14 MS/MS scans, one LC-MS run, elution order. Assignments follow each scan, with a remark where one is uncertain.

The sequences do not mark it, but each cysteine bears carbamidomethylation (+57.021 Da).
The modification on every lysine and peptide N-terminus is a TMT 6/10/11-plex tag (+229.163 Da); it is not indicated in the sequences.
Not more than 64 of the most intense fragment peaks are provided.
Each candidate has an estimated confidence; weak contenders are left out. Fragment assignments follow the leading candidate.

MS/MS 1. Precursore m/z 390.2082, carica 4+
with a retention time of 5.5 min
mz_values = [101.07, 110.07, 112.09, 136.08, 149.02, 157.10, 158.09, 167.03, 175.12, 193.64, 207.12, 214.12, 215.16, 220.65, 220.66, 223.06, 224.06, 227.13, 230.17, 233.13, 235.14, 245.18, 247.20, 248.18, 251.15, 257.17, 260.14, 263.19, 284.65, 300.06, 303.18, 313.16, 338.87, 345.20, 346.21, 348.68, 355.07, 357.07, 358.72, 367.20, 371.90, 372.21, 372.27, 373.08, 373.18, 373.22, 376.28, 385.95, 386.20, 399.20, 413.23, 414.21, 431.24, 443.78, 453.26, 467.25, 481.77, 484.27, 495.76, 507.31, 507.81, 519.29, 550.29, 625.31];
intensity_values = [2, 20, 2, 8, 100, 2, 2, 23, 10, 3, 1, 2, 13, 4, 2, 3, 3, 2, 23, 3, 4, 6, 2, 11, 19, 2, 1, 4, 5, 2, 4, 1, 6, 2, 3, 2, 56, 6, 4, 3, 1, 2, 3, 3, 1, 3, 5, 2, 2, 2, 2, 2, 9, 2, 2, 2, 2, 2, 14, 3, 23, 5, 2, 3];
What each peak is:
imm. Q	101.07
imm. H	110.07
imm. R-NH3	112.09
imm. Y	136.08
y(1)-NH3+	158.09
y(1)+	175.12
b(1)++	193.64
cleaved tag	230.17
b(2)++	251.15
y(4)++	284.65
y(2)+	303.18
y(5)++	313.16
y(6)++	348.68
b(4)-H2O++	372.21
prec-NH3++++	385.95
prec-NH3++++ M+1	386.20
y(7)++	399.20
y(3)-H2O+	413.23
y(3)-NH3+	414.21
y(3)+	431.24
b(6)++	467.25
b(2)-NH3+	484.27
b(7)++	495.76
y(5)+	625.31
Assignment: RDPYTAGHQQR - 99%
Mods: only the fixed ones; Chemical formula: C63[13C]4H105N22[15N]O20; Source protein: HD domain-containing protein (DQK91_10215, A0A6P1ZKZ5)

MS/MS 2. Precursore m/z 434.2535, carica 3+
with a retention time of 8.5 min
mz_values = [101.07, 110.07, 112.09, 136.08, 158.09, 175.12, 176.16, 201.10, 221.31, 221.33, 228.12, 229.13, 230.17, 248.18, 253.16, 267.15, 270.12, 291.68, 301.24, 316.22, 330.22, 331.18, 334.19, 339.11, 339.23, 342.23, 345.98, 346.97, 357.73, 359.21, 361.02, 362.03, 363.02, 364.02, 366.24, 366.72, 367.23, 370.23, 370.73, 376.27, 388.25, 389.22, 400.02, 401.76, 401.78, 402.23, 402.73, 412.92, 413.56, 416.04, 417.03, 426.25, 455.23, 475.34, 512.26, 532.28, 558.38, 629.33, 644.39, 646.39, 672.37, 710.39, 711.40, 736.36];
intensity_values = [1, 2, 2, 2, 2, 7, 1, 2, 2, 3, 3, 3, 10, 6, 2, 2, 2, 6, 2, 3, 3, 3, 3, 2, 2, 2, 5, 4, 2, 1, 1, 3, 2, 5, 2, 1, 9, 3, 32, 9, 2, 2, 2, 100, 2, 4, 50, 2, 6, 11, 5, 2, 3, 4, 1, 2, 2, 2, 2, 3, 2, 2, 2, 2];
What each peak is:
imm. Q	101.07
imm. H	110.07
cleaved tag	230.17
b(3)-H2O++	267.15
b(4)-H2O++	331.18
a(1)+	339.23
b(1)+	367.23
y(1)+	376.27
prec-CH4SO+++	412.92
y(2)+	475.34
y(3)-CH4SO+	558.38
Assignment: HPSQM[Oxidation]VK - 90%
Mods: oxidation on M5; Chemical formula: C51[13C]8H99N13[15N]2O15S; Source protein: Small ribosomal subunit protein bS1 (DQK91_03295, A0A6P1ZKT8)

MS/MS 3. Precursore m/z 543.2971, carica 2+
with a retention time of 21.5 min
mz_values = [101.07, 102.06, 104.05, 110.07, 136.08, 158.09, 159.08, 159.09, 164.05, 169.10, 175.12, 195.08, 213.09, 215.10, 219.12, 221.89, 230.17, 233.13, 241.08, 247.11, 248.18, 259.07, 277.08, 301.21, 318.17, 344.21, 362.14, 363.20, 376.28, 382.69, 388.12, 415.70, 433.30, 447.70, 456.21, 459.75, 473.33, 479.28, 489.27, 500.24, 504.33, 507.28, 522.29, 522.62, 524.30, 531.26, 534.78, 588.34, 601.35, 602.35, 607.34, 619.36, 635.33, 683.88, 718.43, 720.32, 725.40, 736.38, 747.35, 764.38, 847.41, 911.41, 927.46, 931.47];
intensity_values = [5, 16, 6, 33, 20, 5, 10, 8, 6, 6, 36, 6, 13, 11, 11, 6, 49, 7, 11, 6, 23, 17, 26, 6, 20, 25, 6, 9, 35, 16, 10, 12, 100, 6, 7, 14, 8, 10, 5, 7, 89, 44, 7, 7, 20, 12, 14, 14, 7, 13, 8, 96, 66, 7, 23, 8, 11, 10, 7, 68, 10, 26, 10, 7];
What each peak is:
imm. M	104.05
imm. H	110.07
y(1)-NH3+	158.09
imm. W	159.09
y(1)+	175.12
cleaved tag	230.17
b(1)+	301.21
b(5)++	363.20
b(3)+	489.27
prec-NH3++	534.78
b(4)+	588.34
b(5)+	725.40
Assignment: AMGVHWR - 90%
Mods: only the fixed ones; Chemical formula: C46[13C]4H77N14[15N]O10S; Source protein: Helix-turn-helix transcriptional regulator (E8L03_15480, A0ABX6NHY1)
Probable co-eluting peptide: NYQEM[Oxidation]VDAGK, charge 3, m/z 543.62; its peaks: y(1)+ 376.28, y(2)+ 433.30, y(3)+ 504.33, b(2)+ 507.28, y(4)+ 619.36, b(3)+ 635.33, y(5)+ 718.43, b(4)+ 764.38, b(5)+ 911.41

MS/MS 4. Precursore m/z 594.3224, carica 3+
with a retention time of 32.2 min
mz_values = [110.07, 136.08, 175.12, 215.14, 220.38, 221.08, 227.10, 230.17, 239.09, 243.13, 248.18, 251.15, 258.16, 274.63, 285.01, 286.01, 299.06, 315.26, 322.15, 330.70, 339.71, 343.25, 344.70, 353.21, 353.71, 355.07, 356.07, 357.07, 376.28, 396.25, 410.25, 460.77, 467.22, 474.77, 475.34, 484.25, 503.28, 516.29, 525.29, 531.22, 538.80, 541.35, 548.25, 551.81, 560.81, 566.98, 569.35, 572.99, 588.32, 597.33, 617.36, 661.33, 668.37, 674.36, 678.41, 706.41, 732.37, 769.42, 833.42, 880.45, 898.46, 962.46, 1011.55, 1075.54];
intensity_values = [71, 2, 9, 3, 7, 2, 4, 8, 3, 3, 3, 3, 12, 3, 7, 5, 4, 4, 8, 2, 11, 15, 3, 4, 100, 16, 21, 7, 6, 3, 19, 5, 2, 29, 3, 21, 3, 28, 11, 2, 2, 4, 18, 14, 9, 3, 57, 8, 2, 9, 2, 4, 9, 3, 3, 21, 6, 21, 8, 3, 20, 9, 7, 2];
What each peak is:
imm. H	110.07
y(1)+	175.12
int. LE-CO	215.14
int. PE	227.10
cleaved tag	230.17
int. LE	243.13
int. HL	251.15
y(2)-CH4SO+	258.16
y(4)++	274.63
a(1)+	315.26
y(2)+	322.15
b(1)+	343.25
b(4)-H2O++	344.70
b(4)++	353.71
b(5)++	410.25
b(6)++	474.77
y(4)-CH4SO+	484.25
b(7)-H2O++	516.29
b(7)++	525.29
y(4)-NH3+	531.22
a(3)+	541.35
y(4)+	548.25
b(8)-H2O++	551.81
b(8)++	560.81
b(3)+	569.35
prec-CH4SO+++	572.99
prec-H2O+++	588.32
y(5)-CH4SO+	597.33
b(9)++	617.36
y(5)+	661.33
y(6)-CH4SO+	668.37
a(4)+	678.41
b(4)+	706.41
y(6)+	732.37
y(7)-CH4SO+	769.42
y(7)+	833.42
y(8)-CH4SO+	898.46
y(8)+	962.46
y(9)-CH4SO+	1011.55
y(9)+	1075.54
Assignment: IPEHLETALPEM[Oxidation]R - 99%
Mods: oxidation on M12; Chemical formula: C75[13C]4H130N19[15N]O24S; Source protein: Glutamine--fructose-6-phosphate aminotransferase [isomerizing] (glmS, A0ABX6NHY8)

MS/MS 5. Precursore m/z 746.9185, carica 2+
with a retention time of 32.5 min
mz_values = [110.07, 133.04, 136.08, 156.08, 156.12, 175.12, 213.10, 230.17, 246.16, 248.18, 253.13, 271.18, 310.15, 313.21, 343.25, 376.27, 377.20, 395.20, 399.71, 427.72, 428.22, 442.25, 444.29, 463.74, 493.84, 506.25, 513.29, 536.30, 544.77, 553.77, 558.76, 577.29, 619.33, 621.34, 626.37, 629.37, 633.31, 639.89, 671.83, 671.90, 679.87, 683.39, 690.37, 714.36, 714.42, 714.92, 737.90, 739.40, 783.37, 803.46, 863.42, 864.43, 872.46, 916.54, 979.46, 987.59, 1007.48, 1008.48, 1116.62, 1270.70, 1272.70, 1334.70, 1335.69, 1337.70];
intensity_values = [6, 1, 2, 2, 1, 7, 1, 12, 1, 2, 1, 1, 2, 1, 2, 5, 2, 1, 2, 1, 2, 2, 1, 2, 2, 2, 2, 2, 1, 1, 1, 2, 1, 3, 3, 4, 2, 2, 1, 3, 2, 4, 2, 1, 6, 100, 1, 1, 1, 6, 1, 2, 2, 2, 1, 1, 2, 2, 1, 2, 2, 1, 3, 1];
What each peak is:
imm. C(cam)	133.04
cleaved tag	230.17
y(1)+	376.27
b(1)+	377.20
b(2)-CH4SO+	442.25
b(2)+	506.25
b(3)-CH4SO+	513.29
y(2)+	536.30
b(3)+	577.29
b(4)-CH4SO+	626.37
b(5)-CH4SO+	683.39
b(4)+	690.37
prec-CH4SO++	714.92
prec-H2O++	737.90
y(5)+	803.46
y(6)+	916.54
y(7)+	987.59
y(8)+	1116.62
Assignment: M[Oxidation]EALGPLCK - 90%
Mods: oxidation on M1; Chemical formula: C59[13C]8H115N13[15N]2O18S2

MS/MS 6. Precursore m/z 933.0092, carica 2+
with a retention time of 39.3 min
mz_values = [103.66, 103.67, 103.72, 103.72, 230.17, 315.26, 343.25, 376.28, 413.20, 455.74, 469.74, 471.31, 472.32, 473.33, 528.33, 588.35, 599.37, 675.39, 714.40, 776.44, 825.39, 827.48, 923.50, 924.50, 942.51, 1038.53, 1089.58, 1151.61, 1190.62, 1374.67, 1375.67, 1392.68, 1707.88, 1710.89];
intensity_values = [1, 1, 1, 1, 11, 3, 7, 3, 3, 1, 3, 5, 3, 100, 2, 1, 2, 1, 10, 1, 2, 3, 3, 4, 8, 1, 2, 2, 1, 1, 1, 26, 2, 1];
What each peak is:
cleaved tag	230.17
a(1)+	315.26
b(1)+	343.25
y(1)+	376.28
b(2)+	471.31
y(2)+	473.33
b(3)+	528.33
y(3)+	588.35
b(4)+	599.37
y(4)+	675.39
b(5)+	714.40
y(5)+	776.44
b(6)+	827.48
y(6)+	923.50
y(6)+ M+1	924.50
b(7)+	942.51
y(7)+	1038.53
b(8)+	1089.58
y(8)+	1151.61
b(9)+	1190.62
b(11)-H2O+	1374.67
b(11)-H2O+ M+1	1375.67
b(11)+	1392.68
Assignment: LQGADIDFTSDPK - 99%
Mods: only the fixed ones; Chemical formula: C77[13C]8H135N17[15N]2O27; Source protein: Nucleotide sugar dehydrogenase (DQK91_13895, A0A6P1ZHS2)

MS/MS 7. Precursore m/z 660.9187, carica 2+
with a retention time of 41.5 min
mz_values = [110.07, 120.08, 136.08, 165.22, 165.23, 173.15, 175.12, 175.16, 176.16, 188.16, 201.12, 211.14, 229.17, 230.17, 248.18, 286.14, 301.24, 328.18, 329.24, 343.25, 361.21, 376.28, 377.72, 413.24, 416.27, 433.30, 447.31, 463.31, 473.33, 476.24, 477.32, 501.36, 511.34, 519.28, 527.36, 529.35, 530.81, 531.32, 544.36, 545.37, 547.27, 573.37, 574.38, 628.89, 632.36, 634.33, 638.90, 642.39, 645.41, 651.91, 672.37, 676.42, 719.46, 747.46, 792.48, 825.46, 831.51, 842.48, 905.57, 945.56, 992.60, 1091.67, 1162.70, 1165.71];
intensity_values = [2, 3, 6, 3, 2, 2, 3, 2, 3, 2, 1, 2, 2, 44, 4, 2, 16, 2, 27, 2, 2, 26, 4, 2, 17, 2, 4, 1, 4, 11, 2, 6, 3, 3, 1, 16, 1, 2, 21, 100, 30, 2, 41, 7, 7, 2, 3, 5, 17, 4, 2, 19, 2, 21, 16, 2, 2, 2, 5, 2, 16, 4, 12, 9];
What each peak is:
imm. F	120.08
int. SI	201.12
cleaved tag	230.17
a(1)+	301.24
b(1)+	329.24
y(1)+	376.28
b(2)+	416.27
y(2)+	477.32
a(3)+	501.36
b(3)-H2O+	511.34
b(3)+	529.35
y(3)+	574.38
y(4)+	645.41
prec-H2O++	651.91
b(4)+	676.42
a(5)+	719.46
b(5)+	747.46
y(5)+	792.48
y(6)+	905.57
b(7)+	945.56
y(7)+	992.60
Assignment: VSIFAPTK - 99%
Mods: only the fixed ones; Chemical formula: C57[13C]8H107N11[15N]2O15; Source protein: Polyribonucleotide nucleotidyltransferase (pnp, A0ABX6NLN8)

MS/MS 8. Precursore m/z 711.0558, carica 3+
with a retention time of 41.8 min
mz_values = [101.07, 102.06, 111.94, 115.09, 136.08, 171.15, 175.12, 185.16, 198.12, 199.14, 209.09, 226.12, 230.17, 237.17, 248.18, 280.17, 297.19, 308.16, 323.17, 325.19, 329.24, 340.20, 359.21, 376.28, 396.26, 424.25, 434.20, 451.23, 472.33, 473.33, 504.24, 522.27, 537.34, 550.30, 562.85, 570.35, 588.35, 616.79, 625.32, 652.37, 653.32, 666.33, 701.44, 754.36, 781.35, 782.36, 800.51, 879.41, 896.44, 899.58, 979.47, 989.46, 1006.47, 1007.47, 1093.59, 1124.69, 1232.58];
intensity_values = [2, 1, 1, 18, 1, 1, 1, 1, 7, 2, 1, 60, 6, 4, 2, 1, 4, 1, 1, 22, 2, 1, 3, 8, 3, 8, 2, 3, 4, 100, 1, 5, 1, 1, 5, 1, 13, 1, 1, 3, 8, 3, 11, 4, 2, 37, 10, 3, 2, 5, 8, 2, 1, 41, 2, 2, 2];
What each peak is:
imm. Q	101.07
imm. E	102.06
imm. Y	136.08
int. VV-CO	171.15
int. PQ-CO	198.12
int. VV	199.14
int. PQ	226.12
cleaved tag	230.17
y(2)++	237.17
int. PQP	323.17
int. PQV	325.19
b(1)+	359.21
y(1)+	376.28
int. PQVV	424.25
int. PQPQ	451.23
y(2)+	473.33
b(2)+	522.27
int. PQVVL	537.34
int. PQPQV	550.30
y(8)++	562.85
y(3)-H2O+	570.35
y(3)+	588.35
a(3)+	625.32
int. PQVVLD	652.37
b(3)+	653.32
y(4)+	701.44
a(4)+	754.36
b(4)+	782.36
y(5)+	800.51
b(5)+	879.41
y(6)+	899.58
a(6)+	979.47
b(6)-H2O+	989.46
b(6)+	1007.47
y(8)+	1124.69
b(8)+	1232.58
Assignment: EYMEPQPQVVLDPK - 99%
Mods: only the fixed ones; Chemical formula: C91[13C]8H157N19[15N]2O28S; Source protein: Uncharacterized protein (DQK91_06875, A0A6P1ZLS8)

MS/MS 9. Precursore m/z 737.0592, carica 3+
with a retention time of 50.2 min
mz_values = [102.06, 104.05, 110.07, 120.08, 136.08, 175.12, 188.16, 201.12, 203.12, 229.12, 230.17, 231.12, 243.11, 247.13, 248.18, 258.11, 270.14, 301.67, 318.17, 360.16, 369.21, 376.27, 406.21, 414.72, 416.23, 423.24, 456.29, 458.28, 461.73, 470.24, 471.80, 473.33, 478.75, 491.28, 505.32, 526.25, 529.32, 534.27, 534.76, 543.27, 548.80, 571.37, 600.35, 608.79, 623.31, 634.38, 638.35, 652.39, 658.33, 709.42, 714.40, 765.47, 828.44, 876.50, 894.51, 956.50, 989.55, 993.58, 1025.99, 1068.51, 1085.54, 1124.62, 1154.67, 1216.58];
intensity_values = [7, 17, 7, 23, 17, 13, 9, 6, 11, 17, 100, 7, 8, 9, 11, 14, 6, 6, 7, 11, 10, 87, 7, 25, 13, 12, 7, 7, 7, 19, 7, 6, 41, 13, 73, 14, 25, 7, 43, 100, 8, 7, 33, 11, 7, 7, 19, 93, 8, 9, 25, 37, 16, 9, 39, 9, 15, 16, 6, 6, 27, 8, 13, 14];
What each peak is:
imm. E	102.06
imm. M	104.05
imm. F	120.08
int. DI-CO	201.12
int. MV-CO	203.12
int. DI	229.12
cleaved tag	230.17
int. MV	231.12
int. NQ	243.11
int. QE	258.11
int. EMV	360.16
y(1)+	376.27
b(2)+	416.23
y(2)+	505.32
b(3)+	529.32
b(4)+	600.35
y(3)-H2O+	634.38
y(3)+	652.39
b(5)+	714.40
y(4)+	765.47
b(6)+	828.44
y(5)-H2O+	876.50
y(5)+	894.51
b(7)+	956.50
y(6)+	993.58
b(8)-NH3+	1068.51
b(8)+	1085.54
y(7)+	1124.62
b(9)+	1216.58
Assignment: ADIANNQEMVELFEK - 99%
Mods: only the fixed ones; Chemical formula: C91[13C]8H159N21[15N]2O31S

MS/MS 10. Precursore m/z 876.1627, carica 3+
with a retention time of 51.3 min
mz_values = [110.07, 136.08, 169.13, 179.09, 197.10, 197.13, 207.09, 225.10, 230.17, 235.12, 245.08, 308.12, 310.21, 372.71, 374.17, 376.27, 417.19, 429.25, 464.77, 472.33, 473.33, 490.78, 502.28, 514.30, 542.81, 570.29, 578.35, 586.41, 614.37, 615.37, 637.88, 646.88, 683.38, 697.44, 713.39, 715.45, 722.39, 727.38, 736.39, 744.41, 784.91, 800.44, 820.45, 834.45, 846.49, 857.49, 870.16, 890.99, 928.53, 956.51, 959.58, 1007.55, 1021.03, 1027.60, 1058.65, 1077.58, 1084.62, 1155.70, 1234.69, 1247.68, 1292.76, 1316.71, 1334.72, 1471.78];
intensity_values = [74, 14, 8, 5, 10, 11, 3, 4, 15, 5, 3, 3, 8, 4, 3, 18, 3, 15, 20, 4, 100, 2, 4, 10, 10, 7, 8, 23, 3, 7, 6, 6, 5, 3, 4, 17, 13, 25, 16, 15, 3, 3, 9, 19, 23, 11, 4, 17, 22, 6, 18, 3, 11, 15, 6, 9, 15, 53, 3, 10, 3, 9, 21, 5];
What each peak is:
imm. H	110.07
imm. Y	136.08
int. PV-CO	169.13
int. SH-CO	197.10
int. PV	197.13
int. SH-H2O	207.09
int. SH	225.10
cleaved tag	230.17
int. HP	235.12
int. GYS	308.12
int. PVL	310.21
int. LME	374.17
y(1)+	376.27
y(2)+	473.33
b(3)+	502.28
int. PVLME	570.29
y(8)++	578.35
y(3)+	586.41
b(4)+	615.37
y(9)-H2O++	637.88
y(9)++	646.88
int. PVLMEL	683.38
y(4)-H2O+	697.44
y(4)+	715.45
b(5)-NH3+	727.38
b(12)++	736.39
b(5)+	744.41
b(13)++	784.91
y(12)++	800.44
b(14)++	834.45
y(5)+	846.49
b(6)+	857.49
prec-H2O+++	870.16
b(15)++	890.99
b(7)+	928.53
b(16)++	956.51
y(6)+	959.58
b(17)++	1021.03
b(8)+	1027.60
y(7)+	1058.65
b(18)++	1077.58
b(9)+	1084.62
y(8)+	1155.70
b(10)+	1247.68
y(9)+	1292.76
b(11)-H2O+	1316.71
b(11)+	1334.72
b(12)+	1471.78
Assignment: GNTIELAVGYSHPVLMELPK - 99%
Mods: only the fixed ones; Chemical formula: C114[13C]8H198N26[15N]2O33S; Source protein: Large ribosomal subunit protein uL6 (rplF, A0A6P1ZCN2)

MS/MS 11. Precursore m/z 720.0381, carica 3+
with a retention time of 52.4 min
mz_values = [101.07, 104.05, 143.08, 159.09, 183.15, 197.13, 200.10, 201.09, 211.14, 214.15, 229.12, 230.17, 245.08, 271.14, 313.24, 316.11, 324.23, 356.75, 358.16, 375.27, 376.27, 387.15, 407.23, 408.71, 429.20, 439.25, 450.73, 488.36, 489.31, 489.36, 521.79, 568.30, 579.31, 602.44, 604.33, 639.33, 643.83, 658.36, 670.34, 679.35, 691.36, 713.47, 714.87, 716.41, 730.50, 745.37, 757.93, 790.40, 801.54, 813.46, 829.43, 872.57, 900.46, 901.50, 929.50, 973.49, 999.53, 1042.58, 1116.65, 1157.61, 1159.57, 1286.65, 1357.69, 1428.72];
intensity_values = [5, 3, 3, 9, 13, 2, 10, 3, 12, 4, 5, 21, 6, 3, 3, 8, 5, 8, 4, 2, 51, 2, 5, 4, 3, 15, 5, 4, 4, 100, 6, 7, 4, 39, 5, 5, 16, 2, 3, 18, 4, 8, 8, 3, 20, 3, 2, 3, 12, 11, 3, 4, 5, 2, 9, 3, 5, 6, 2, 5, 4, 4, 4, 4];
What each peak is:
imm. W	159.09
cleaved tag	230.17
y(7)++	407.23
b(4)+	658.36
y(6)+	716.41
y(7)+	813.46
b(6)+	829.43
b(7)+	900.46
y(8)+	973.49
b(8)+	999.53
y(9)+	1159.57
Assignment: IDEAGNAVWCPPSFLPR - 90%
Mods: only the fixed ones; Chemical formula: C95[13C]4H149N24[15N]O27S

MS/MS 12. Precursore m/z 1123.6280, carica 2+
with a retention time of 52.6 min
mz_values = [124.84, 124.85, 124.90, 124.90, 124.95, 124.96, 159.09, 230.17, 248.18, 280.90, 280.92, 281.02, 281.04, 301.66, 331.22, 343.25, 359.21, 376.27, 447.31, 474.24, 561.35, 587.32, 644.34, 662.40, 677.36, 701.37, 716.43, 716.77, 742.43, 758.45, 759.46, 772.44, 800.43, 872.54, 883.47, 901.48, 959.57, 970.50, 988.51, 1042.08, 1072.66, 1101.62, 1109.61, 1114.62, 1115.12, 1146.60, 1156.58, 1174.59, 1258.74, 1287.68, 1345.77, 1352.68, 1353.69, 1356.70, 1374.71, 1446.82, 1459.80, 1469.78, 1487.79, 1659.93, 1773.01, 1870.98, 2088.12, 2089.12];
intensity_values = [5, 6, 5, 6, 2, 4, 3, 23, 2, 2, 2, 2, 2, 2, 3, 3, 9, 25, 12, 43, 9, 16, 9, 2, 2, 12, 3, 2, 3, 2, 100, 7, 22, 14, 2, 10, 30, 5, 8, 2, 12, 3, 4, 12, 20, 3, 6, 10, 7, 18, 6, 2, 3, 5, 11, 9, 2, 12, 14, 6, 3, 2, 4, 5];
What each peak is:
imm. W	159.09
cleaved tag	230.17
a(1)+	331.22
b(1)+	359.21
y(1)+	376.27
y(2)+	447.31
b(2)+	474.24
y(3)+	561.35
b(3)+	587.32
b(4)+	644.34
y(4)+	662.40
b(5)+	701.37
y(5)-NH3+	742.43
y(5)+	759.46
a(6)+	772.44
b(6)+	800.43
y(6)+	872.54
b(7)-H2O+	883.47
b(7)+	901.48
y(7)+	959.57
b(8)-H2O+	970.50
b(8)+	988.51
y(8)+	1072.66
prec-H2O++	1114.62
prec-NH3++	1115.12
a(9)+	1146.60
b(9)-H2O+	1156.58
b(9)+	1174.59
y(9)+	1258.74
b(10)+	1287.68
y(10)+	1345.77
b(11)-H2O+	1356.70
b(11)+	1374.71
y(11)+	1446.82
a(12)+	1459.80
b(12)-H2O+	1469.78
b(12)+	1487.79
y(14)+	1659.93
y(15)+	1773.01
b(16)+	1870.98
Assignment: EDIGGVTSWISLPTNAK - 99%
Mods: only the fixed ones; Chemical formula: C95[13C]8H166N22[15N]2O31; Source protein: Adenylosuccinate synthetase (purA, A0ABX6NJT5)

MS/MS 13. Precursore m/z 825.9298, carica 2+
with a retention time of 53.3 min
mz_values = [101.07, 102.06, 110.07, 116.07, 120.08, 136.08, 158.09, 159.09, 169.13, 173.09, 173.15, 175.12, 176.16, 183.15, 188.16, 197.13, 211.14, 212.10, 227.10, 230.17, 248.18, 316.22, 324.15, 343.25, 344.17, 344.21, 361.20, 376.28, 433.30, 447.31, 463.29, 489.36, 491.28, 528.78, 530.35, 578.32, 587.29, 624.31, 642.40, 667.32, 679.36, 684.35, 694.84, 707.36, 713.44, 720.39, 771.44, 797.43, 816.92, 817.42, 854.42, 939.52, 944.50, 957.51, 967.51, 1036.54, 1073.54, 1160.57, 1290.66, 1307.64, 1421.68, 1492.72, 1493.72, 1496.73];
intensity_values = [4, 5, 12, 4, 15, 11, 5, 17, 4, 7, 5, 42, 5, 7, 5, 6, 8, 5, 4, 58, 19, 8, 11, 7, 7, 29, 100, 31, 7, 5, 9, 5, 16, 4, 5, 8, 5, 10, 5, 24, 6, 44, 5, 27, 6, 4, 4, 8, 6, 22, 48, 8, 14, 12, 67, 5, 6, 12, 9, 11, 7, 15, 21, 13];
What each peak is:
imm. E	102.06
imm. F	120.08
y(1)-NH3+	158.09
imm. W	159.09
y(1)+	175.12
int. LP-CO	183.15
int. LP	211.14
int. PE	227.10
cleaved tag	230.17
a(1)+	316.22
int. PPE	324.15
y(2)-NH3+	344.17
b(1)+	344.21
y(2)+	361.20
a(2)+	463.29
b(2)+	491.28
b(3)+	578.32
y(4)+	587.29
y(5)-NH3+	667.32
a(4)+	679.36
y(5)+	684.35
b(4)+	707.36
y(6)+	797.43
prec-H2O++	816.92
prec-NH3++	817.42
b(5)+	854.42
a(6)+	939.52
y(7)+	944.50
b(6)+	967.51
y(8)+	1073.54
y(9)+	1160.57
b(9)+	1290.66
y(10)+	1307.64
Assignment: NFSEFLPPEWR - 99%
Mods: only the fixed ones; Chemical formula: C76[13C]4H112N17[15N]O20

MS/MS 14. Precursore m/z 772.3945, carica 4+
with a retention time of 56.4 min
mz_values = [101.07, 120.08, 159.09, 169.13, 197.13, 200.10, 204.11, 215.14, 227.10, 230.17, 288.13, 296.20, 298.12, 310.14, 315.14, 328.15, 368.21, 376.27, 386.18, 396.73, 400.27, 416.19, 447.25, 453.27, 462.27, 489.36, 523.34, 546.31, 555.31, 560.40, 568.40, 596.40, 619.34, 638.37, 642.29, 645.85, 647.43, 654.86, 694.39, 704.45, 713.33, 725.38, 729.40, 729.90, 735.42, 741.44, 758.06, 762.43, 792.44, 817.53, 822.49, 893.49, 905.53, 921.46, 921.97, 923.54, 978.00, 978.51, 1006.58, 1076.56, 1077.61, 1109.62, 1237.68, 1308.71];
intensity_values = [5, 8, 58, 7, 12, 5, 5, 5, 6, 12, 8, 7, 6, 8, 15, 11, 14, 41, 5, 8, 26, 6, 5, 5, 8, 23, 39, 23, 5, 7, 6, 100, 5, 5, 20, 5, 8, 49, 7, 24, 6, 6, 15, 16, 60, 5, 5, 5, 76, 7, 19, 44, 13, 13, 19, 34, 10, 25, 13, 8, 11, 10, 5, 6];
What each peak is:
imm. F	120.08
cleaved tag	230.17
y(1)+	376.27
b(4)+	694.39
Assignment: FM[Oxidation]AVNCAGFTENLLANELFGHEK - 60%; alternatively DECVTGERIVDFSRLQEQFDGK - 5%
The fragments do not clearly separate these candidates.

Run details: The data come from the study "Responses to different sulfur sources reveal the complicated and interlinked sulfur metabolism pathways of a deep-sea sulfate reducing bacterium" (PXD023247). The biological source of the sample is Oceanidesulfovibrio marinus. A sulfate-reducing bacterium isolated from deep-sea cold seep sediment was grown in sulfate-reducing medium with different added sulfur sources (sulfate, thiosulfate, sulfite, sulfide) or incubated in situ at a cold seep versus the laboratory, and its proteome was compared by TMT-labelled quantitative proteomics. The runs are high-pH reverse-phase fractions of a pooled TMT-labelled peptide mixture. The sample: run type: fraction series; strain: CS1; material: cells. The enzyme used for digestion was trypsin. Instrument used: Q Exactive Plus. Fragmentation used: HCD.